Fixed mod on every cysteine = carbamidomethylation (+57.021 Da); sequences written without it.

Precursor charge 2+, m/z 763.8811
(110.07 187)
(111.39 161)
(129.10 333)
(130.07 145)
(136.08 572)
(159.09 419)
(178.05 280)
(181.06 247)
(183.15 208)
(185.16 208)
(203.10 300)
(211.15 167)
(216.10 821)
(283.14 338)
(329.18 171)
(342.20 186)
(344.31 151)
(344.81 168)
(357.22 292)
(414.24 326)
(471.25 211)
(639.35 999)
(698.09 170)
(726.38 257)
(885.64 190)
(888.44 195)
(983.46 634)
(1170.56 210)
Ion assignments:
357.22: y4
414.24: y5
639.35: y7
726.38: y8
342.20: b3
471.25: b4
1170.56: b11
185.16: a2
283.14: internal PQG
Proposed sequence: VLEEVCASPQGPGAL (confidence 90%)
Chemical formula: C65H107N17O23S
Calculated mass: 1525.7446 Da
Matched intensity: 35%
Cleavages seen: 6 of 14
Taxon: Homo sapiens
Observed mass: 1525.748 Da
Cleavage: one end was not made by the enzyme
Order not fixed by the main ion series: V1-E3, V5-A7, P9-Q10, P12-L15

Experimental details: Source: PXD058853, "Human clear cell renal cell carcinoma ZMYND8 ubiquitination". Species sampled: Homo sapiens. Recorded for this sample: strain: HEK293T; material: cell lysate immunoprecipitate; genotype: overexpression of tagged ZMYND8, ubiquitin and SPOP. The enzyme used for digestion was trypsin. Instrument used: LTQ Orbitrap Elite. Note that fragments of known charge are reported as if singly charged.